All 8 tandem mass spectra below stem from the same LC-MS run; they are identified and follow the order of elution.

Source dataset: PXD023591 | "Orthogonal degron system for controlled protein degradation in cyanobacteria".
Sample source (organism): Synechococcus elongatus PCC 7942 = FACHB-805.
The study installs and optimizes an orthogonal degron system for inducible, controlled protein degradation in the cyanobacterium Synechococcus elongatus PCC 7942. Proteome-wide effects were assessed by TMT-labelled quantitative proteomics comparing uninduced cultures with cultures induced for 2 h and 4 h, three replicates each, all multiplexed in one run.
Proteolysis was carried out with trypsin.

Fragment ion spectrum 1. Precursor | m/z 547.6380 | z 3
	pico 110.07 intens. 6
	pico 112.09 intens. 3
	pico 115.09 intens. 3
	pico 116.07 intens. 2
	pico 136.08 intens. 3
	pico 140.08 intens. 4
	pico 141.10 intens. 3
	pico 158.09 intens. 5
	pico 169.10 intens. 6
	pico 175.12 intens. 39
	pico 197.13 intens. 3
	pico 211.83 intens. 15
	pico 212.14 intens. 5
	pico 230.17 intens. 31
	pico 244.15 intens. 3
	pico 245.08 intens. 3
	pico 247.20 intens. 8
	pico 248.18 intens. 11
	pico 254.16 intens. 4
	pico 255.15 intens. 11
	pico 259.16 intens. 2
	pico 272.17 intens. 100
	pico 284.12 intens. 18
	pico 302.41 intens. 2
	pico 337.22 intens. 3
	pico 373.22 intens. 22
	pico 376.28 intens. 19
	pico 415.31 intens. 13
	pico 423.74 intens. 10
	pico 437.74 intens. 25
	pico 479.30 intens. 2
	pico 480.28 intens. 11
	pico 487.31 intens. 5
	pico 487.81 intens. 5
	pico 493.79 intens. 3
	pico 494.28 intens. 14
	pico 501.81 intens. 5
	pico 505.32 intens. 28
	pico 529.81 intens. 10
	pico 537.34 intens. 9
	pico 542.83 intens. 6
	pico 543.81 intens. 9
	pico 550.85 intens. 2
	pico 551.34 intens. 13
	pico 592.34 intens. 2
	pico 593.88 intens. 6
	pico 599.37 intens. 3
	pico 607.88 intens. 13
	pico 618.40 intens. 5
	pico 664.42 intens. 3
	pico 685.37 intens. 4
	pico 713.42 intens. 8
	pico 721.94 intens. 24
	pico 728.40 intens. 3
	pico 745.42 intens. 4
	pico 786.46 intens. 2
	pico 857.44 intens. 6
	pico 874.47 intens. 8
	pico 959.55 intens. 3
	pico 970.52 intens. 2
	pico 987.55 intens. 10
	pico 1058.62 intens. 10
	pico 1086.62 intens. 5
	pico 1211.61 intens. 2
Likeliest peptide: (+229.16)-MRIDELVPADPR, high, 99%
Matched peaks:
imm(R-NH3): 112.09
int. PA-CO: 141.10
y1-NH3: 158.09
int. PA: 169.10
y1: 175.12
int. VP: 197.13
cleaved tag: 230.17
int. DE: 245.08
y2-H2O: 254.16
y2-NH3: 255.15
b2 2+: 259.16
y2: 272.17
int. PAD: 284.12
b4 2+: 373.22
b5 2+: 437.74
b6 2+: 494.28
b7 2+: 543.81
b8 2+: 592.34
b10 2+: 685.37
b4-NH3: 728.40
b4: 745.42
b5-NH3: 857.44
b5: 874.47
a6: 959.55
b6-NH3: 970.52
b6: 987.55
a7: 1058.62
b7: 1086.62

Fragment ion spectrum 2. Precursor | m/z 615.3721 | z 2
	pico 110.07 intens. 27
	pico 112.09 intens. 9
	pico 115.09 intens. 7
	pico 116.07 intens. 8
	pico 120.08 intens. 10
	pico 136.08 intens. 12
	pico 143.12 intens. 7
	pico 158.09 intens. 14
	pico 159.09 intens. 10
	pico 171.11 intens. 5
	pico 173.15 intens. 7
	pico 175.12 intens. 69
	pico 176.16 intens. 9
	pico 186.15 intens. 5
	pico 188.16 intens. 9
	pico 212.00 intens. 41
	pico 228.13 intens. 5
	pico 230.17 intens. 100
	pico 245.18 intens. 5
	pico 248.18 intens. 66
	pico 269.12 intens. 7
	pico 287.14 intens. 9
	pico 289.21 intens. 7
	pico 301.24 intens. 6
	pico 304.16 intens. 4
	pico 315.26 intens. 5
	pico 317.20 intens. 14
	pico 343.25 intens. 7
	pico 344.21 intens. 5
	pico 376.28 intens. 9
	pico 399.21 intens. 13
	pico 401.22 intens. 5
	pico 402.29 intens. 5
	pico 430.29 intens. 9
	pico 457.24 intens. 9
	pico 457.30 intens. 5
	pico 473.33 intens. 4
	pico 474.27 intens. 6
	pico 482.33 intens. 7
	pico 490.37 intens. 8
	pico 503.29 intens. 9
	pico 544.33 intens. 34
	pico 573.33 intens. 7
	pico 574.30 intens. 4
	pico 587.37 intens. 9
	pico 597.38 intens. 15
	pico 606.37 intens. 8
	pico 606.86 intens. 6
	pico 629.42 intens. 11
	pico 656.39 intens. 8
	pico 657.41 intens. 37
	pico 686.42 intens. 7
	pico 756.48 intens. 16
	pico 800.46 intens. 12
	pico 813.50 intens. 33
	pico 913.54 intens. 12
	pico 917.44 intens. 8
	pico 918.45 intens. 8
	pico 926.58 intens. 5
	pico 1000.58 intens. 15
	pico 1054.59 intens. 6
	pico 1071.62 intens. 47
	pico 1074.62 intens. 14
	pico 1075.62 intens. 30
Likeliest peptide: (+229.16)-SLNLVGLER, high, 99%
Matched peaks:
imm(R-NH3): 112.09
y1-NH3: 158.09
y1: 175.12
cleaved tag: 230.17
y2-NH3: 287.14
a1: 289.21
y2: 304.16
b1: 317.20
a2: 402.29
b2: 430.29
y4-NH3: 457.24
y4: 474.27
b3: 544.33
y5: 573.33
prec-H2O 2+: 606.37
prec-NH3 2+: 606.86
a4: 629.42
b4: 657.41
y6: 686.42
b5: 756.48
y7: 800.46
b6: 813.50
y8: 913.54
b7: 926.58

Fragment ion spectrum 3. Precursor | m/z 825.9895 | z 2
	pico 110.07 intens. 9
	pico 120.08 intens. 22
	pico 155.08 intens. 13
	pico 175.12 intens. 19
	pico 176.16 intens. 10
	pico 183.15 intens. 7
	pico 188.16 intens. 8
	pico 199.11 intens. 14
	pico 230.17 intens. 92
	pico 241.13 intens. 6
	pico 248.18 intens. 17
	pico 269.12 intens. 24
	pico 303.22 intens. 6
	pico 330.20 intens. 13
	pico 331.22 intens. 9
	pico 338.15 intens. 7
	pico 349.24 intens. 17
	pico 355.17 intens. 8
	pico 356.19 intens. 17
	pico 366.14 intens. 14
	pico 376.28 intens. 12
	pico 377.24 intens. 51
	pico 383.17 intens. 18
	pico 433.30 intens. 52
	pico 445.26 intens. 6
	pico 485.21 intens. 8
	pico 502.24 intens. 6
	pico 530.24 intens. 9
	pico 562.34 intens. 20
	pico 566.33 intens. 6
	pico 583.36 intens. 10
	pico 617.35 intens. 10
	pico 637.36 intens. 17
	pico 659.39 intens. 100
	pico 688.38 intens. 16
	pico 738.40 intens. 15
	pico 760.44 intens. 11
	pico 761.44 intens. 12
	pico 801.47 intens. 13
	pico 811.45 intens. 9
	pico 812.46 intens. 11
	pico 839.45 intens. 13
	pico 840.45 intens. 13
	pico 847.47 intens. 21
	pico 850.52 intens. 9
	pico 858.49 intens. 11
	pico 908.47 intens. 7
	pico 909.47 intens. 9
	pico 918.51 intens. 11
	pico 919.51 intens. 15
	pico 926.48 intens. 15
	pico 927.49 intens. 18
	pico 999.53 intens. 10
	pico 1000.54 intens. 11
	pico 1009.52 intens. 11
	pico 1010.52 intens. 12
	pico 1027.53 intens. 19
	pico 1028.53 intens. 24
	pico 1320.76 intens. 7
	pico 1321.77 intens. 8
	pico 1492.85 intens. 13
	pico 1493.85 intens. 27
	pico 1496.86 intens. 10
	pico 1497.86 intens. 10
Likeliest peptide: (+229.16)-TNATAIGPIPLPTR, fairly high, 90%
Matched peaks:
y1: 175.12
cleaved tag: 230.17
a1: 303.22
b1: 331.22
y3-NH3: 356.19
b2: 445.26
y5-NH3: 566.33
y5: 583.36
b4: 617.35
b5: 688.38
b6: 801.47
y8: 850.52
b7: 858.49
y13: 1320.76
y13 13C: 1321.77
Probable second peptide in the scan: (+229.16)-FPYTTSTPGNNFASTPEGK(+229.16) [z=3] - y1 376.28, y2 433.30, y3 562.34, b3 637.36, y4 659.39, b4 738.40, y5 760.44, b5 839.45, y6 847.47, y7 918.51, b6 926.48, b7 1027.53

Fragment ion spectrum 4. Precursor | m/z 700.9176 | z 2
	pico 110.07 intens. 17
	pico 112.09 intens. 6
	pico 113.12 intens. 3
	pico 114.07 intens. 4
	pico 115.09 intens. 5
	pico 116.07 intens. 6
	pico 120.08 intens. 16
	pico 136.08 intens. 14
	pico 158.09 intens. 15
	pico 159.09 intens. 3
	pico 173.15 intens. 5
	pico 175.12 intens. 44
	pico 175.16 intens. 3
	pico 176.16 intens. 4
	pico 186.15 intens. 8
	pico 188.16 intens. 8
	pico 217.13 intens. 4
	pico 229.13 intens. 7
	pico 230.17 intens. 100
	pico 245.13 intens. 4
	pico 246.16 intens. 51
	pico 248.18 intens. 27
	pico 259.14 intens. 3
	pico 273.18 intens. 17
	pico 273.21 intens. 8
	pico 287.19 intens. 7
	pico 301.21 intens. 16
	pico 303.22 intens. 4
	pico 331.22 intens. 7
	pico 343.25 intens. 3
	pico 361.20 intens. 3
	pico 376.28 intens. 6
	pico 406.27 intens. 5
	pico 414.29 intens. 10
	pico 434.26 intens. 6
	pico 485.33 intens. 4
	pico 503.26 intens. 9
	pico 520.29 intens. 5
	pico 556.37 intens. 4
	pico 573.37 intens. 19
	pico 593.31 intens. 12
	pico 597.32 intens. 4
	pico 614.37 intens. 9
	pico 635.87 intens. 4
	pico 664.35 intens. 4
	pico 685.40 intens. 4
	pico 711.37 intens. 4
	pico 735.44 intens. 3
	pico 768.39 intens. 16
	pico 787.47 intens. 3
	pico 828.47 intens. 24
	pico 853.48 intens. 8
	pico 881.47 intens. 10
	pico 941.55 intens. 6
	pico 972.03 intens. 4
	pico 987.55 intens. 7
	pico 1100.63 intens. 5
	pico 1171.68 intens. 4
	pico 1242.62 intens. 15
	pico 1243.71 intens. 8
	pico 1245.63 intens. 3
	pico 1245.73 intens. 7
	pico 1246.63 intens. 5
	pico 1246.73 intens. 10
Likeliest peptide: (+229.16)-AIAEVDILTAR, high, 99%
Matched peaks:
imm(R-NH3): 112.09
y1-NH3: 158.09
y1: 175.12
y2-NH3: 229.13
cleaved tag: 230.17
y2: 246.16
a1: 273.21
y5 2+: 287.19
b1: 301.21
b2: 414.29
b3: 485.33
y5: 573.37
b4: 614.37
y7: 787.47
b6: 828.47
b7: 941.55
y9: 987.55
y10: 1100.63

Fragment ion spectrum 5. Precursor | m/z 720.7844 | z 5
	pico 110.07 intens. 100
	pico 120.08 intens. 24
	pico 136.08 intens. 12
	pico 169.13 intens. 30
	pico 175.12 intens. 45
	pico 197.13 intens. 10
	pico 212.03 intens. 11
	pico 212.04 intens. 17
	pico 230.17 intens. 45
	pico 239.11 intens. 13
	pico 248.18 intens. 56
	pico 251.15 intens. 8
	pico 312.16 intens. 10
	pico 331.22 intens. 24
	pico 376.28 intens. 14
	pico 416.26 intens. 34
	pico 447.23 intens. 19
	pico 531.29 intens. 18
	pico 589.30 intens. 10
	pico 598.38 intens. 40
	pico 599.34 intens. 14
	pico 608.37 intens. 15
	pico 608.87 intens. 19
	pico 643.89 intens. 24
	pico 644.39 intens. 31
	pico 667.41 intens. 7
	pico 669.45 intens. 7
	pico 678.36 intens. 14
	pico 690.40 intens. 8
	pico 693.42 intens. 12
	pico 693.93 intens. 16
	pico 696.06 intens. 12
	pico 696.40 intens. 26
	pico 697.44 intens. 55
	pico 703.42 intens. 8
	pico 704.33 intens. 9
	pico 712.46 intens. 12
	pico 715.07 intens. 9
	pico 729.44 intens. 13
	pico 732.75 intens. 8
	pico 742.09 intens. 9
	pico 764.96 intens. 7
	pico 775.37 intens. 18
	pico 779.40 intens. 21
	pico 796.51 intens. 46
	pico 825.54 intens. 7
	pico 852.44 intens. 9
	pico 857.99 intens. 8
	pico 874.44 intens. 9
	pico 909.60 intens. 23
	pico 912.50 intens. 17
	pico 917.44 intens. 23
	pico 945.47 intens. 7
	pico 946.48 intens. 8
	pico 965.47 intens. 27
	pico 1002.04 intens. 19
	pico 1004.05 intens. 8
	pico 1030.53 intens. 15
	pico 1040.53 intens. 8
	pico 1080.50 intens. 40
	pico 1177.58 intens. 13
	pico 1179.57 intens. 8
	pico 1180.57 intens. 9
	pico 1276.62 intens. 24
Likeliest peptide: (+229.16)-TPLGVVIHTGDFK(+229.16)FDHTPVDGETFDIQR, high, 99%
Matched peaks:
imm(H): 110.07
imm(F): 120.08
int. PV-CO: 169.13
y1: 175.12
int. PV: 197.13
cleaved tag: 230.17
int. HT: 239.11
int. IH: 251.15
int. PVD: 312.16
b1: 331.22
y3: 416.26
y4: 531.29
b4: 598.38
a5: 669.45
y5: 678.36
b15 3+: 696.06
b15 3+ 13C: 696.40
b5: 697.44
y6: 779.40
b6: 796.51
b7: 909.60
y8: 965.47
y9: 1080.50
y10: 1179.57
y10 13C: 1180.57
y11: 1276.62
Probable second peptide in the scan: (+229.16)-SK(+229.16)TPLTEAVAAADSQGR [z=3] - y4 447.23, y7 704.33, y8 775.37, y9 874.44, y10 945.47

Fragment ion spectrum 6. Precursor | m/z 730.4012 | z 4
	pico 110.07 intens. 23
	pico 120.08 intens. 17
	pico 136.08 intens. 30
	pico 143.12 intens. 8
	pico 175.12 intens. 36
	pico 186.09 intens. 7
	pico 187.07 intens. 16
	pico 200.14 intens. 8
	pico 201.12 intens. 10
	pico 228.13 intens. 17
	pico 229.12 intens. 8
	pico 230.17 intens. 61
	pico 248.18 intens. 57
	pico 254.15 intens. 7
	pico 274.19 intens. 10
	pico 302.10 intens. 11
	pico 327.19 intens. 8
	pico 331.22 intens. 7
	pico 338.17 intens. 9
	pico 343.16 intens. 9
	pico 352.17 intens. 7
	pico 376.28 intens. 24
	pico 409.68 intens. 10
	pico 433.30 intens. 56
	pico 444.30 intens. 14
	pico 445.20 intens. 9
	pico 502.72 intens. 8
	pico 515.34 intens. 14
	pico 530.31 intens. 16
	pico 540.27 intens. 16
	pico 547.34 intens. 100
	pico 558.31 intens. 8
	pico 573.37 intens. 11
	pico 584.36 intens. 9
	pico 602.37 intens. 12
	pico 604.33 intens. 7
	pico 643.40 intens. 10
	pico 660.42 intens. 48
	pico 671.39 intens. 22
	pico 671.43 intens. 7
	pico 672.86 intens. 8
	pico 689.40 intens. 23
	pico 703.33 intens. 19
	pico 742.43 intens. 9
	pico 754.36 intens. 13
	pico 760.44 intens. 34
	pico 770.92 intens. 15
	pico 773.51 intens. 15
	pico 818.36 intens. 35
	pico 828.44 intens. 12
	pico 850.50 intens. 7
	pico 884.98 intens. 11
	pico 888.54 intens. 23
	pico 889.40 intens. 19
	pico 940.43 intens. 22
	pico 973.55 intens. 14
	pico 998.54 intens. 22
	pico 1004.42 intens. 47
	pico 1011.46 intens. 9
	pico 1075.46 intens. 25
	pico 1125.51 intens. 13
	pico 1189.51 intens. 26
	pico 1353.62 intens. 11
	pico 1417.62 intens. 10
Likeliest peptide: (+229.16)-TLASSAVGGILDM(+15.99)IHHVEETAPLRR, fairly high, 90%
Matched peaks:
imm(H): 110.07
y1: 175.12
cleaved tag: 230.17
b1: 331.22
b2: 444.30
b3: 515.34
b4-H2O: 584.36
b4: 602.37
y10 2+: 604.33
b5-H2O: 671.39
y11 2+: 672.86
b5: 689.40
b6-H2O: 742.43
b6: 760.44
b9: 973.55
Probable second peptide in the scan: (+229.16)-M(+15.99)YYDADANLDLLNGK(+229.16) [z=3] - y1 376.28, y2 433.30, b2 540.27, y3 547.34, y4 660.42, b3 703.33, y5 773.51, b4 818.36, y6 888.54, b5 889.40, b6 1004.42, b7 1075.46, b8 1189.51, b10 1417.62

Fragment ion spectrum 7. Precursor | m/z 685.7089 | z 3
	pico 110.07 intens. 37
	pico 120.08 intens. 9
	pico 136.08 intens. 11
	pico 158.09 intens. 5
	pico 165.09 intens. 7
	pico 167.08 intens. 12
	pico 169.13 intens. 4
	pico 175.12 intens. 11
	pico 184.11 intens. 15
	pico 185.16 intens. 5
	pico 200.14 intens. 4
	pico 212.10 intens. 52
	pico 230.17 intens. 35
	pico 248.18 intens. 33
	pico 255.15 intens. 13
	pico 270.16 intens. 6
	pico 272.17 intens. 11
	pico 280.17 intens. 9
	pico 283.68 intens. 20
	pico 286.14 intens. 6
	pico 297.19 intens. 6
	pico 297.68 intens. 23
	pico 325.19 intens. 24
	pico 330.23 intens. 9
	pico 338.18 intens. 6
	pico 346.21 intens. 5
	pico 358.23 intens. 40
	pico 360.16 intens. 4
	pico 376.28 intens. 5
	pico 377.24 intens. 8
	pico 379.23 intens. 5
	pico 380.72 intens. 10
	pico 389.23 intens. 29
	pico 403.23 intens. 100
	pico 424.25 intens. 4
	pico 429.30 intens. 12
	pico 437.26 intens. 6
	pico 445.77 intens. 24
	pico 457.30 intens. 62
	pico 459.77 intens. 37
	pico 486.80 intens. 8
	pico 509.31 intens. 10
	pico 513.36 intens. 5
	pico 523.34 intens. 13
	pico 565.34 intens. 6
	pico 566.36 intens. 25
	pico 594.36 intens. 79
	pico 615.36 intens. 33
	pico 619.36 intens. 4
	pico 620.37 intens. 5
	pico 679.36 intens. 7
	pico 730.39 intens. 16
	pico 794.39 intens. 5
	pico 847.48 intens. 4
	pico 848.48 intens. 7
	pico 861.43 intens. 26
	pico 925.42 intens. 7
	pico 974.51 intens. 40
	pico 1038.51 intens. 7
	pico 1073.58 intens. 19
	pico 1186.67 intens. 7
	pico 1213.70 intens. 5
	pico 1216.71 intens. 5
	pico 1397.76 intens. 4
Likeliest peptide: (+229.16)-QVHPNLVLMDFLM(+15.99)PR, high, 99%
Matched peaks:
imm(H): 110.07
imm(F): 120.08
y1-NH3: 158.09
y1: 175.12
int. PN-CO: 184.11
int. PN: 212.10
cleaved tag: 230.17
y2-NH3: 255.15
y2: 272.17
b3 2+: 297.68
int. PNL: 325.19
a1: 330.23
b4 2+: 346.21
b1: 358.23
int. LMD: 360.16
b5 2+: 403.23
int. PNLV: 424.25
a2: 429.30
b2: 457.30
b6 2+: 459.77
b7 2+: 509.31
a3: 566.36
b3: 594.36
y5-CH4SO: 615.36
y5: 679.36
y6-CH4SO: 730.39
y6: 794.39
y7-CH4SO: 861.43
y7: 925.42
y8-CH4SO: 974.51
y8: 1038.51
y9-CH4SO: 1073.58
y10-CH4SO: 1186.67
y12-CH4SO: 1397.76

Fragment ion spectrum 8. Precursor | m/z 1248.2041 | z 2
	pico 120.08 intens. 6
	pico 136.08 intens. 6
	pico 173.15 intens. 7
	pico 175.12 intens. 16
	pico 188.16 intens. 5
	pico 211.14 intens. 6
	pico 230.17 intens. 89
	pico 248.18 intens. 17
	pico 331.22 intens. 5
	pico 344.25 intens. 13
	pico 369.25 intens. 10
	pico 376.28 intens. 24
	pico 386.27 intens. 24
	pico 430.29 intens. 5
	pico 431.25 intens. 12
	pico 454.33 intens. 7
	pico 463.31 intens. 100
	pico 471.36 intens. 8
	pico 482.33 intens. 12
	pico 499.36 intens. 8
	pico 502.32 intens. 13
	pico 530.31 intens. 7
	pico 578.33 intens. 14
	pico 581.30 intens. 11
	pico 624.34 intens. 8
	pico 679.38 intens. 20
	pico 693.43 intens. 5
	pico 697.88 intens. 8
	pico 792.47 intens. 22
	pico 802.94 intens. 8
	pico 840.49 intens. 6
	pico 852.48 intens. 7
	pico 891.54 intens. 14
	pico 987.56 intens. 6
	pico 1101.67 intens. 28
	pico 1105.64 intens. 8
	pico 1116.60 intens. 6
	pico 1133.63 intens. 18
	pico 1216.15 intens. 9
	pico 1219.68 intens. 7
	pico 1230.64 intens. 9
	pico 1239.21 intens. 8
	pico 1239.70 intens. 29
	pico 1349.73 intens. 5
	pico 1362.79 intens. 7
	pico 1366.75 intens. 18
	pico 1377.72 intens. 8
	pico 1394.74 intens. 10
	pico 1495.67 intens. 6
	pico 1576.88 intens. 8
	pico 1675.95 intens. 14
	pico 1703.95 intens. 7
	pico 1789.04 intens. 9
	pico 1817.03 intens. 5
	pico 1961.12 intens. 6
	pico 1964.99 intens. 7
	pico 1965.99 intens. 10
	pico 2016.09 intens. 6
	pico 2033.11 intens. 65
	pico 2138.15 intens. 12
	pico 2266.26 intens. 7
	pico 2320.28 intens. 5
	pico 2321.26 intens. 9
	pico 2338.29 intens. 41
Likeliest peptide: (+229.16)-RLPNFFENFPIVLTDSK(+229.16), high, 99%
Matched peaks:
imm(F): 120.08
int. LP: 211.14
cleaved tag: 230.17
y1: 376.28
b1: 386.27
y2: 463.31
a2: 471.36
b2-NH3: 482.33
b2: 499.36
y3: 578.33
b8 2+: 624.34
y4: 679.38
b4-NH3: 693.43
b9 2+: 697.88
y5: 792.47
b11 2+: 802.94
b5-NH3: 840.49
b12 2+: 852.48
y6: 891.54
b6-NH3: 987.56
y8: 1101.67
a7: 1105.64
b7-NH3: 1116.60
b7: 1133.63
b8-NH3: 1230.64
prec-H2O 2+: 1239.21
prec-NH3 2+: 1239.70
y10: 1362.79
a9: 1366.75
b9-NH3: 1377.72
b9: 1394.74
a12: 1675.95
b12: 1703.95
a13: 1789.04
b13: 1817.03
b15-NH3: 2016.09
b15: 2033.11